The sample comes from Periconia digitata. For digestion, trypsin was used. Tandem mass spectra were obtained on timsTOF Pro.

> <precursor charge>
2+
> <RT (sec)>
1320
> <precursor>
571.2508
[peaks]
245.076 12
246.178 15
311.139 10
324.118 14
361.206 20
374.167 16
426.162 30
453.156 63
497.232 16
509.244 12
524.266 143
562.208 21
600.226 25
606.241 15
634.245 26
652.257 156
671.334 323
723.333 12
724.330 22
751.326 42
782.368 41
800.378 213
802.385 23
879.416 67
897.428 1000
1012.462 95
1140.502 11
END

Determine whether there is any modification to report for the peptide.
No modifications to list.

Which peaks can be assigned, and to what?
y2 (246.178), y3 (361.206), y4 (524.266), y5 (671.334), y6 (800.378), y7 (897.428), y8 (1012.462), b2 (245.076), y6-H2O (782.368), y7-H2O (879.416), b3-H2O (324.118), b4-H2O (453.156), b5-H2O (600.226), FY internal (311.139), PEF internal (374.167), FYD internal (426.162), PEFYD internal (652.257), PEFYDV internal (751.326)

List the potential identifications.
EDPEFYDVK
ID confidence: near certain, 99%

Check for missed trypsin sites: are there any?
None present.